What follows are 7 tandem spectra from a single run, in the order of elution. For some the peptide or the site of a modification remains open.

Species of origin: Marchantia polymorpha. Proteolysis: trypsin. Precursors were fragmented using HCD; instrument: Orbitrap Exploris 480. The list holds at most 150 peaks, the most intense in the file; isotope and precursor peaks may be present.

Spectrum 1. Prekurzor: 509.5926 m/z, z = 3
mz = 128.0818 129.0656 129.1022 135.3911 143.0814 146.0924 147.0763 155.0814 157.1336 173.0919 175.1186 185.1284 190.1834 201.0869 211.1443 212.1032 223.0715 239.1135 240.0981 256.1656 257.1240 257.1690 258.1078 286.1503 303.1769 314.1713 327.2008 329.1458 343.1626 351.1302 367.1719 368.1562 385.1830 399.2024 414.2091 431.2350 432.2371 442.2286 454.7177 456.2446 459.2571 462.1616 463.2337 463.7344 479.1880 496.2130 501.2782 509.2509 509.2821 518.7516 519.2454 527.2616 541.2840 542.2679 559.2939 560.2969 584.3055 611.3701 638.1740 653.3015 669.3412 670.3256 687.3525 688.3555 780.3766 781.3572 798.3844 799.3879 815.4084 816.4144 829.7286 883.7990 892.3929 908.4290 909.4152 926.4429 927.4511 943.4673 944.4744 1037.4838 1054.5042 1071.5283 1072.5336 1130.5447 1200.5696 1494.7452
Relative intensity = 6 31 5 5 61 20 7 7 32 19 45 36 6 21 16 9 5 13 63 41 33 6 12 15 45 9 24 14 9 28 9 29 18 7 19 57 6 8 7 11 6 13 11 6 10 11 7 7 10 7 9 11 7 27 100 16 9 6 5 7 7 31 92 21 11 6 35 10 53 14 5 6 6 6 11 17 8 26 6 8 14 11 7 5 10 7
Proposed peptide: AALAEQQQQQQQR
Match confidence: almost certain
Matched intensity: 72%; Neutral mass: 1525.756 Da
Peak annotations: 143.0814 [b2], 157.1336 [AL-CO internal], 173.0919 [AE-CO internal], 175.1186 [y1], 185.1284 [AL internal], 201.0869 [AE internal], 240.0981 [EQ-H2O internal], 256.1656 [b3], 257.1240 [QQ internal], 257.1690 [b3 M+1], 258.1078 [EQ internal], 286.1503 [y2-NH3], 303.1769 [y2], 314.1713 [LAE internal], 327.2008 [b4], 329.1458 [AEQ internal], 385.1830 [QQQ internal], 414.2091 [y3-NH3], 431.2350 [y3], 432.2371 [y3 M+1], 442.2286 [LAEQ internal], 456.2446 [b5], 541.2840 [y4-H2O], 542.2679 [y4-NH3], 559.2939 [y4], 560.2969 [y4 M+1], 584.3055 [b6], 670.3256 [y5-NH3], 687.3525 [y5], 688.3555 [y5 M+1], 798.3844 [y6-NH3], 799.3879 [y6-NH3 M+1], 815.4084 [y6], 816.4144 [y6 M+1], 926.4429 [y7-NH3], 927.4511 [y7-NH3 M+1], 943.4673 [y7], 944.4744 [y7 M+1], 1054.5042 [y8-NH3], 1071.5283 [y8], 1072.5336 [y8 M+1], 1200.5696 [y9]

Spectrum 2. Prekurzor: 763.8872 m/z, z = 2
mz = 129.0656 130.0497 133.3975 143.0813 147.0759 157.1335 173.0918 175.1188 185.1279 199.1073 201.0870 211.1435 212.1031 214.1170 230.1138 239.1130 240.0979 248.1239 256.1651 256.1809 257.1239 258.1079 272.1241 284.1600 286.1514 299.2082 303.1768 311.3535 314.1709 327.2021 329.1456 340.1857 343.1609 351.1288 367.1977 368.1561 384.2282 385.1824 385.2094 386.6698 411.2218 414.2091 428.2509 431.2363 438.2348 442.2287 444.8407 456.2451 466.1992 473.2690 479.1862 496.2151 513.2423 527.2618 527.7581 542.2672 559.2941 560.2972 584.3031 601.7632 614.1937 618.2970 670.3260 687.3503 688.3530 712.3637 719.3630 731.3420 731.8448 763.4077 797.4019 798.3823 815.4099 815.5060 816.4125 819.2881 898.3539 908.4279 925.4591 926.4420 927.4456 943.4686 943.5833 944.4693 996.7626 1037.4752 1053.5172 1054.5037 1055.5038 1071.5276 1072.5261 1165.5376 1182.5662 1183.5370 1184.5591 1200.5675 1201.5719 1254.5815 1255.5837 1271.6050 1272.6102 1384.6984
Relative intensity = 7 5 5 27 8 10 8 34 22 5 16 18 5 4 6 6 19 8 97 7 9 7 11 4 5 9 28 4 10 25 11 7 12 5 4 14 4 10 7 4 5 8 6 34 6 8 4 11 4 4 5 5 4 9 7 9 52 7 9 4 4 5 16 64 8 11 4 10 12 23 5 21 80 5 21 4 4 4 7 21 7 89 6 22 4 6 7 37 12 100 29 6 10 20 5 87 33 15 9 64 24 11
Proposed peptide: AALAEQQQQQQQR
Match confidence: almost certain
Matched intensity: 81%; Neutral mass: 1525.760 Da
Peak annotations: 143.0813 [b2], 157.1335 [AL-CO internal], 173.0918 [AE-CO internal], 175.1188 [y1], 185.1279 [AL internal], 201.0870 [AE internal], 230.1138 [EQ-CO internal], 240.0979 [EQ-H2O internal], 256.1651 [b3], 257.1239 [QQ internal], 258.1079 [EQ internal], 286.1514 [y2-NH3], 299.2082 [a4], 303.1768 [y2], 314.1709 [LAE internal], 327.2021 [b4], 329.1456 [AEQ internal], 385.1824 [QQQ internal], 385.2094 [ALAE internal], 414.2091 [y3-NH3], 428.2509 [a5], 431.2363 [y3], 438.2348 [b5-H2O], 442.2287 [LAEQ internal], 456.2451 [b5], 513.2423 [QQQQ internal], 542.2672 [y4-NH3], 559.2941 [y4], 560.2972 [y4 M+1], 584.3031 [b6], 670.3260 [y5-NH3], 687.3503 [y5], 688.3530 [y5 M+1], 712.3637 [b7], 719.3630 [y12-H2O^2+], 798.3823 [y6-NH3], 815.4099 [y6], 816.4125 [y6 M+1], 926.4420 [y7-NH3], 927.4456 [y7-NH3 M+1], 943.4686 [y7], 944.4693 [y7 M+1], 1054.5037 [y8-NH3], 1055.5038 [y8-NH3 M+1], 1071.5276 [y8], 1072.5261 [y8 M+1], 1182.5662 [y9-H2O], 1183.5370 [y9-NH3], 1200.5675 [y9], 1201.5719 [y9 M+1], 1254.5815 [y10-NH3], 1255.5837 [y10-NH3 M+1], 1271.6050 [y10], 1272.6102 [y10 M+1], 1384.6984 [y11]

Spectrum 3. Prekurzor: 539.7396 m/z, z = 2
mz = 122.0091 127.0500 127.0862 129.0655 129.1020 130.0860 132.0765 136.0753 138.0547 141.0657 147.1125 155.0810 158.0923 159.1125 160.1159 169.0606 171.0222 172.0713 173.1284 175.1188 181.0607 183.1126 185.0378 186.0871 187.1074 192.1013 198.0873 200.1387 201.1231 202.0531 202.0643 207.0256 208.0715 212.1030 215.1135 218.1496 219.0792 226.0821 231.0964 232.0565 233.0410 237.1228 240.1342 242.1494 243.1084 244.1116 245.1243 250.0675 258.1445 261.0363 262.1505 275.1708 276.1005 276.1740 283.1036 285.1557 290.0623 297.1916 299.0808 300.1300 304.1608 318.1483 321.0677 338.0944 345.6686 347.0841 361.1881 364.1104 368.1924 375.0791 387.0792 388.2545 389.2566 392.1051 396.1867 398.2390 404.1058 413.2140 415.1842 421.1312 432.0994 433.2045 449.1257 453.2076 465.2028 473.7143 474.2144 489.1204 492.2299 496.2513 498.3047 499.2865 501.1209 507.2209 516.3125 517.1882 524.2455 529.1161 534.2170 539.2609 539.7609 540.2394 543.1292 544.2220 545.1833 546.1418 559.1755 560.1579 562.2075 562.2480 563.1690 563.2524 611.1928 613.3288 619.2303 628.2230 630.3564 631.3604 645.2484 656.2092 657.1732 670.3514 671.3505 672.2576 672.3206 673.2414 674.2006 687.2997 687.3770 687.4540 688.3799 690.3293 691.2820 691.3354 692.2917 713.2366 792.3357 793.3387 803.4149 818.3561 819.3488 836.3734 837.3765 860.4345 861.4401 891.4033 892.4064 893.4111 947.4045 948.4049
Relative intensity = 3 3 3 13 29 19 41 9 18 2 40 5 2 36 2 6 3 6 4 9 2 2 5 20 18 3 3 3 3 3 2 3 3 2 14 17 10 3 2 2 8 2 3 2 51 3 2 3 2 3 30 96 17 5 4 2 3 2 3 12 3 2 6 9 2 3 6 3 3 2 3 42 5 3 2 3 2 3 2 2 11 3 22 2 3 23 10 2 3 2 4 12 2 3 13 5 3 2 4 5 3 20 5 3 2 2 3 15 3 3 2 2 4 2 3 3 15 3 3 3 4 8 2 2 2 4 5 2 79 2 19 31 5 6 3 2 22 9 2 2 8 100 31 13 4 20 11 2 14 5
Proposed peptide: GGQC(+45.99)GNQIGAK
Match confidence: almost certain
Matched intensity: 55%; Neutral mass: 1077.465 Da
Peak annotations: 129.0655 [GA internal], 129.1020 [y1-H2O], 130.0860 [y1-NH3], 147.1125 [y1], 158.0923 [GQ-CO internal], 172.0713 [GN internal], 186.0871 [GQ internal], 200.1387 [y2-H2O], 201.1231 [y2-NH3], 207.0256 [C(+45.99)G internal], 215.1135 [a3], 218.1496 [y2], 226.0821 [b3-NH3], 242.1494 [QI internal], 243.1084 [b3], 244.1116 [b3 M+1], 258.1445 [y3-NH3], 275.1708 [y3], 276.1740 [y3 M+1], 300.1300 [GNQ internal], 321.0677 [C(+45.99)GN internal], 364.1104 [a4], 375.0791 [b4-NH3], 388.2545 [y4], 389.2566 [y4 M+1], 392.1051 [b4], 413.2140 [GNQI internal], 421.1312 [a5], 432.0994 [b5-NH3], 449.1257 [b5], 499.2865 [y5-NH3], 516.3125 [y5], 546.1418 [b6-NH3], 563.1690 [b6], 613.3288 [y6-NH3], 630.3564 [y6], 631.3604 [y6 M+1], 670.3514 [y7-NH3], 671.3505 [y7-NH3 M+1], 674.2006 [b7-NH3], 687.3770 [y7], 688.3799 [y7 M+1], 819.3488 [y8-NH3], 836.3734 [y8], 837.3765 [y8 M+1], 947.4045 [y9-NH3], 948.4049 [y9-NH3 M+1]

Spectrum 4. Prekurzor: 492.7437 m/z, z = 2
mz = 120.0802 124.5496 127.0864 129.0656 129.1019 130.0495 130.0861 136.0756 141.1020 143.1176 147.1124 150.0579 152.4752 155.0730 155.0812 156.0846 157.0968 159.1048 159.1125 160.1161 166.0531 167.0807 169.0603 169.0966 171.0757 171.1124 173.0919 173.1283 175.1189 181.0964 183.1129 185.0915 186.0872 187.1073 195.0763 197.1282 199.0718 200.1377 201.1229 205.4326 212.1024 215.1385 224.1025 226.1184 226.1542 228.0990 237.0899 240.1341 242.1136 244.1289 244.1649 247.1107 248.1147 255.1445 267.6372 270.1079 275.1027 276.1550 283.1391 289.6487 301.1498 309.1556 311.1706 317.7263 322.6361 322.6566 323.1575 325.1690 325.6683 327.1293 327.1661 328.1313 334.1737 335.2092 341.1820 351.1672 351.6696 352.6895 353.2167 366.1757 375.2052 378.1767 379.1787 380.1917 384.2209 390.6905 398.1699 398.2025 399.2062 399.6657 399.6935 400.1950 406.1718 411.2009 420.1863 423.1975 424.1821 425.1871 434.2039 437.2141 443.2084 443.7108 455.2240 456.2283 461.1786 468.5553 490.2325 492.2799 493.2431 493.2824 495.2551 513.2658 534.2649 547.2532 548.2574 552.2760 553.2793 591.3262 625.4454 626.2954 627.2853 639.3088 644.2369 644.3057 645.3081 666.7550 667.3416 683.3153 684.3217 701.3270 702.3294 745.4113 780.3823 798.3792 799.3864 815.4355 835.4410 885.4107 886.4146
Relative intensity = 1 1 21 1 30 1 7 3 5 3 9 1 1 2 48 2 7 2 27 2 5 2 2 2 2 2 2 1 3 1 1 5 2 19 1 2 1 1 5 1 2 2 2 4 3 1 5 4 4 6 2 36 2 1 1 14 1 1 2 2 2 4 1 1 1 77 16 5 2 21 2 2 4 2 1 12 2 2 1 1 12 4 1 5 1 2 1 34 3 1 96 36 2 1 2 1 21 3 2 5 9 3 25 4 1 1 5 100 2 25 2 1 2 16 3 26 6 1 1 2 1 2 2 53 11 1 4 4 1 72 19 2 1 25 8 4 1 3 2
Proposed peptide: VSPGPGDKPM
Match confidence: almost certain
Matched intensity: 70%; Species: Marchantia polymorpha; Neutral mass: 983.473 Da
Peak annotations: 127.0864 [PG-CO internal], 150.0579 [y1], 155.0812 [PG internal], 156.0846 [PG internal M+1], 157.0968 [SP-CO internal], 159.1125 [a2], 160.1161 [a2 M+1], 167.0807 [SP-H2O internal], 169.0966 [b2-H2O], 185.0915 [SP internal], 187.1073 [b2], 212.1024 [GPG internal], 224.1025 [SPG-H2O internal], 226.1542 [KP internal], 242.1136 [SPG internal], 244.1289 [DK internal], 247.1107 [y2], 248.1147 [y2 M+1], 270.1079 [PGD internal], 301.1498 [GDK internal], 309.1556 [PGPG internal], 322.6566 [y6^2+], 323.1575 [y6^2+ M+1], 327.1293 [GPGD internal], 328.1313 [GPGD internal M+1], 341.1820 [b4], 351.1672 [y7^2+], 351.6696 [y7^2+ M+1], 375.2052 [y3], 390.6905 [y8-H2O^2+], 398.2025 [PGDK internal], 399.2062 [PGDK internal M+1], 399.6935 [y8^2+], 400.1950 [y8^2+ M+1], 424.1821 [PGPGD internal], 425.1871 [PGPGD internal M+1], 434.2039 [y9-H2O^2+], 443.2084 [y9^2+], 443.7108 [y9^2+ M+1], 490.2325 [y4], 495.2551 [b6], 547.2532 [y5], 548.2574 [y5 M+1], 552.2760 [PGPGDK internal], 553.2793 [PGPGDK internal M+1], 626.2954 [y6-H2O], 627.2853 [y6-NH3], 644.3057 [y6], 645.3081 [y6 M+1], 683.3153 [y7-H2O], 684.3217 [y7-H2O M+1], 701.3270 [y7], 702.3294 [y7 M+1], 798.3792 [y8], 799.3864 [y8 M+1], 885.4107 [y9], 886.4146 [y9 M+1]

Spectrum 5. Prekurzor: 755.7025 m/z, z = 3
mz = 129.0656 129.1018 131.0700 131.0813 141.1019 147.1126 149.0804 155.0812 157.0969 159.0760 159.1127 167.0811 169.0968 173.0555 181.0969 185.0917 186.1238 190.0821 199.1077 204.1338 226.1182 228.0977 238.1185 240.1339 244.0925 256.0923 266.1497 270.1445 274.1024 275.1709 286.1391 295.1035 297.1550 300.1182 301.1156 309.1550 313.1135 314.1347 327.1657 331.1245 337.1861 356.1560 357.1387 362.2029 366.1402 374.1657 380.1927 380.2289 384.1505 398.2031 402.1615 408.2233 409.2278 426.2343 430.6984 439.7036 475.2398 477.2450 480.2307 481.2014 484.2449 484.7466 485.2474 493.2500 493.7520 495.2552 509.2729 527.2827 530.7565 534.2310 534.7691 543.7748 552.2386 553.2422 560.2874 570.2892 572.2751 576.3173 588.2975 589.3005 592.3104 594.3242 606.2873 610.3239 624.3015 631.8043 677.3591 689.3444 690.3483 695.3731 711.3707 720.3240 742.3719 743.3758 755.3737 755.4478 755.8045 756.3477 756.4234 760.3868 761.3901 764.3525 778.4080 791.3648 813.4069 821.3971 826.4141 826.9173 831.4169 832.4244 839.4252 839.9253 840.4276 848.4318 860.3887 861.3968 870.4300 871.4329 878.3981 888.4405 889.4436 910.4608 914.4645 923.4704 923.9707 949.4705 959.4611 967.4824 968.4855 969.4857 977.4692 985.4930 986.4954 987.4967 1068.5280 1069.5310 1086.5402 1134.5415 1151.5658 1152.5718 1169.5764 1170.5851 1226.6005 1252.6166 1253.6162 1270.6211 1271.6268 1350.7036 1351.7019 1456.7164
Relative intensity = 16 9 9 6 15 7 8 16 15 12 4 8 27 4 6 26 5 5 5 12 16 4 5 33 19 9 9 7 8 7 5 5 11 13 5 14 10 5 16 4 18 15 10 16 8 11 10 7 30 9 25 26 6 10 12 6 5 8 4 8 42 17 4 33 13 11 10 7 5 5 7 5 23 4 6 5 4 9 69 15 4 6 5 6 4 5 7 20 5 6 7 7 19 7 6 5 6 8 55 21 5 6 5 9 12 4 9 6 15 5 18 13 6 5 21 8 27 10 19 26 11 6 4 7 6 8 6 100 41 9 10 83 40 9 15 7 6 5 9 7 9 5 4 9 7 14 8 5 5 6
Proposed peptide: GADGT(-18.01)PAPAASVTTTPGAATPESAGK
Match confidence: about even
Other possibilities: GADGTPAPAASVTT(-18.01)TPGAATPESAGK, less likely; GADGTPAPAASVTTT(-18.01)PGAATPESAGK, less likely
Localization is not certain.
Neutral mass: 2264.086 Da
Peak annotations (top candidate): 129.0656 [b2], 129.1018 [y1-H2O], 131.0813 [AS-CO internal], 141.1019 [PA-CO internal], 147.1126 [y1], 155.0812 [PG internal], 159.0760 [AS internal], 169.0968 [PA internal], 173.0555 [DG internal], 181.0969 [T(-18.01)P internal], 186.1238 [y2-H2O], 199.1077 [TP internal], 204.1338 [y2], 226.1182 [PGA internal], 238.1185 [GT(-18.01)P internal], 240.1339 [APA internal], 244.0925 [b3], 256.0923 [DGT(-18.01) internal], 266.1497 [PAP internal], 270.1445 [ATP internal], 275.1709 [y3], 286.1391 [y6-NH3^2+], 297.1550 [PGAA internal], 301.1156 [b4], 309.1550 [GT(-18.01)PA internal], 314.1347 [PES internal], 327.1657 [PAAS internal], 337.1861 [PAPA internal], 356.1560 [a5], 362.2029 [y4], 366.1402 [b5-H2O], 384.1505 [b5], 398.2031 [PGAAT internal], 408.2233 [PAPAA internal], 409.2278 [PAPAA internal M+1], 426.2343 [PAASV internal], 481.2014 [b6], 484.2449 [y11-H2O^2+], 484.7466 [y11-H2O^2+ M+1], 485.2474 [y11-H2O^2+ M+2], 493.2500 [y11^2+], 493.7520 [y11^2+ M+1], 495.2552 [PAPAAS internal], 527.2827 [PAASVT internal], 534.2310 [b7-H2O], 534.7691 [y12-H2O^2+], 543.7748 [y12^2+], 552.2386 [b7], 553.2422 [b7 M+1], 570.2892 [y6-H2O], 588.2975 [y6], 589.3005 [y6 M+1], 689.3444 [y7], 690.3483 [y7 M+1], 720.3240 [b9], 742.3719 [y8-H2O], 743.3758 [y8-H2O M+1], 760.3868 [y8], 761.3901 [y8 M+1], 791.3648 [b10], 813.4069 [y9-H2O], 831.4169 [y9], 832.4244 [y9 M+1], 848.4318 [y19-H2O^2+], 860.3887 [b11-H2O], 861.3968 [b11-H2O M+1], 870.4300 [y10-H2O], 871.4329 [y10-H2O M+1], 878.3981 [b11], 888.4405 [y10], 889.4436 [y10 M+1], 949.4705 [a12], 959.4611 [b12-H2O], 967.4824 [y11-H2O], 968.4855 [y11-H2O M+1], 969.4857 [y11-H2O M+2], 977.4692 [b12], 985.4930 [y11], 986.4954 [y11 M+1], 987.4967 [y11 M+2], 1068.5280 [y12-H2O], 1069.5310 [y12-H2O M+1], 1086.5402 [y12], 1169.5764 [y13-H2O], 1170.5851 [y13-H2O M+1], 1270.6211 [y14-H2O], 1271.6268 [y14-H2O M+1], 1456.7164 [y16-H2O]

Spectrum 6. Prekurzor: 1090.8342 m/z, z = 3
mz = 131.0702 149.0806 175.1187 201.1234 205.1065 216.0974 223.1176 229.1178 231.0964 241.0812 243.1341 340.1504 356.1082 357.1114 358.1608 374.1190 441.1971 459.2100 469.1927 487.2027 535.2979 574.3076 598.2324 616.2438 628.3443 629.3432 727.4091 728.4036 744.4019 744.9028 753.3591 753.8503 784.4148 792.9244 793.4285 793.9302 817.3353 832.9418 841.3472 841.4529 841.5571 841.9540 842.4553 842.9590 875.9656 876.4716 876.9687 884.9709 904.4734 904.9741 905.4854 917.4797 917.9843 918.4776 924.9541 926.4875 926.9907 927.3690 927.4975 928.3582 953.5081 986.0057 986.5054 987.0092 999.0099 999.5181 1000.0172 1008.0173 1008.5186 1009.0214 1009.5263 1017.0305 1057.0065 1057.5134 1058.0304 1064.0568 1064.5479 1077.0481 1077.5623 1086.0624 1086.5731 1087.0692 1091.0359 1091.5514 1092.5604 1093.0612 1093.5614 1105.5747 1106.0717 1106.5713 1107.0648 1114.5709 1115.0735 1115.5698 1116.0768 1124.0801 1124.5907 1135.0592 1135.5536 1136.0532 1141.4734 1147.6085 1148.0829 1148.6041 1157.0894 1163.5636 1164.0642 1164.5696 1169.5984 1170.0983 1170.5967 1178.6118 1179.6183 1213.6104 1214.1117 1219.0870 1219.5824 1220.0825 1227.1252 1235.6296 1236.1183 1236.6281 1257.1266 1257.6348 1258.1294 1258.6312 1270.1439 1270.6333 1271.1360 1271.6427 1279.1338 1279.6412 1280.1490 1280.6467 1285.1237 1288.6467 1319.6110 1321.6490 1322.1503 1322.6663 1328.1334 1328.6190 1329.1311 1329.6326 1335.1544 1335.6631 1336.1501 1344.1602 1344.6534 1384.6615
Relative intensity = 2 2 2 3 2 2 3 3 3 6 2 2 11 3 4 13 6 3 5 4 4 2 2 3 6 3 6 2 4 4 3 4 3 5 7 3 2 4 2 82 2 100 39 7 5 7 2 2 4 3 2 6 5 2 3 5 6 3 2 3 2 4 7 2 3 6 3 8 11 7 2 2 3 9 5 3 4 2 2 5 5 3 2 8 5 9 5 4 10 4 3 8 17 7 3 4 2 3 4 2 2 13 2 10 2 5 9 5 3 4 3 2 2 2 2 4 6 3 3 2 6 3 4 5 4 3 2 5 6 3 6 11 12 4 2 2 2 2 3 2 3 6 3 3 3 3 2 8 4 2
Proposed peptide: EEDLESNQGGVYTS(+79.97)PPPSRPPPEVPTGPTR
Match confidence: almost certain
Matched intensity: 67%; Neutral mass: 3269.481 Da
Peak annotations: 175.1187 [y1], 201.1234 [DL-CO internal], 229.1178 [DL internal], 231.0964 [a2], 241.0812 [b2-H2O], 243.1341 [LE internal], 340.1504 [EDL-H2O internal], 356.1082 [b3-H2O], 357.1114 [b3-H2O M+1], 358.1608 [EDL internal], 374.1190 [b3], 459.2100 [a4], 469.1927 [b4-H2O], 487.2027 [b4], 535.2979 [PPPSR internal], 574.3076 [y11^2+], 598.2324 [b5-H2O], 616.2438 [b5], 628.3443 [y6], 629.3432 [y6 M+1], 727.4091 [y7], 744.4019 [y14^2+], 744.9028 [y14^2+ M+1], 784.4148 [y15-NH3^2+], 792.9244 [y15^2+], 793.4285 [y15^2+ M+1], 793.9302 [y15^2+ M+2], 832.9418 [y16-NH3^2+], 841.4529 [y16^2+], 841.9540 [y16^2+ M+1], 842.4553 [y16^2+ M+2], 842.9590 [y16^2+ M+3], 875.9656 [y17-H3PO4^2+], 876.4716 [y17-H3PO4^2+ M+1], 876.9687 [y17-H3PO4^2+ M+2], 924.9541 [y17^2+], 926.4875 [y18-H3PO4^2+], 926.9907 [y18-H3PO4^2+ M+1], 927.3690 [b8-H2O], 927.4975 [y18-H3PO4^2+ M+2], 928.3582 [b8-NH3], 953.5081 [y9], 1008.0173 [y19-H3PO4^2+], 1008.5186 [y19-H3PO4^2+ M+1], 1009.0214 [y19-H3PO4^2+ M+2], 1009.5263 [y19-H3PO4^2+ M+3], 1057.0065 [y19^2+], 1086.0624 [y21-H3PO4^2+], 1086.5731 [y21-H3PO4^2+ M+1], 1087.0692 [y21-H3PO4^2+ M+2], 1114.5709 [y22-H3PO4^2+], 1115.0735 [y22-H3PO4^2+ M+1], 1115.5698 [y22-H3PO4^2+ M+2], 1116.0768 [y22-H3PO4^2+ M+3], 1135.0592 [y21^2+], 1135.5536 [y21^2+ M+1], 1136.0532 [y21^2+ M+2], 1141.4734 [b11-NH3], 1147.6085 [y11], 1148.6041 [y11 M+1], 1163.5636 [y22^2+], 1164.0642 [y22^2+ M+1], 1164.5696 [y22^2+ M+2], 1178.6118 [y23-H3PO4^2+], 1219.0870 [y23-NH3^2+], 1219.5824 [y23-NH3^2+ M+1], 1220.0825 [y23-NH3^2+ M+2], 1235.6296 [y24-H3PO4^2+], 1279.1338 [y25-H3PO4^2+], 1279.6412 [y25-H3PO4^2+ M+1], 1280.1490 [y25-H3PO4^2+ M+2], 1280.6467 [y25-H3PO4^2+ M+3], 1319.6110 [y25-NH3^2+], 1328.1334 [y25^2+]

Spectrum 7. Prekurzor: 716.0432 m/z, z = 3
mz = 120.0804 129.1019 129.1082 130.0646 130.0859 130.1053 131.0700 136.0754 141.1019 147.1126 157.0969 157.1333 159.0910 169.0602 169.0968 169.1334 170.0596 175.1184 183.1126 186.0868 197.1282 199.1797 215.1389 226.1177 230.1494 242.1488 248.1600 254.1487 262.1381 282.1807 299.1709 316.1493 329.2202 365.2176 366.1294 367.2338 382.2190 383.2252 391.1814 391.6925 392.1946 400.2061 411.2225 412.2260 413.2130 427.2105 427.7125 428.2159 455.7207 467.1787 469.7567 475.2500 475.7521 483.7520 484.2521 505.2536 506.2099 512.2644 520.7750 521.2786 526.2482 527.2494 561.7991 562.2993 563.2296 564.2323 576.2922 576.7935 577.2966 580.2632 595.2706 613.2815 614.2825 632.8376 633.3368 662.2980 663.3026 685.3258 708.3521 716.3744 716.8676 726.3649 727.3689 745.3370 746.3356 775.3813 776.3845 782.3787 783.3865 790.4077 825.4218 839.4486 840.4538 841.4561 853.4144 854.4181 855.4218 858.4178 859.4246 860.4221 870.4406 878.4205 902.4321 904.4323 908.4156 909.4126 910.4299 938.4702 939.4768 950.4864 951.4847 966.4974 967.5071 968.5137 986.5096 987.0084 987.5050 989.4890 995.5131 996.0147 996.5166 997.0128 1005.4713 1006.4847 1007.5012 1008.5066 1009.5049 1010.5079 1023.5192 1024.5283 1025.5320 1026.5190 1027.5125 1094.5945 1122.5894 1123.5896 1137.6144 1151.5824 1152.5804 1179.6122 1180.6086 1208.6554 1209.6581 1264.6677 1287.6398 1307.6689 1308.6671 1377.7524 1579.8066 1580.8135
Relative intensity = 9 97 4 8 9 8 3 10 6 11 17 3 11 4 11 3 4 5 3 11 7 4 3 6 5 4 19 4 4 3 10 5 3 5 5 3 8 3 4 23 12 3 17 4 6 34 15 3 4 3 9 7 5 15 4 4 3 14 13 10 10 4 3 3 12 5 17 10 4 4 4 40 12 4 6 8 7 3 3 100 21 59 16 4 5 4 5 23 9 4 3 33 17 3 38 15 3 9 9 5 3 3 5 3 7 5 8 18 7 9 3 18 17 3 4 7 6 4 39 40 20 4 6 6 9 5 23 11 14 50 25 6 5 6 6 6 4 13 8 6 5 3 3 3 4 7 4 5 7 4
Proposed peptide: no confident match
Neutral mass: 2145.108 Da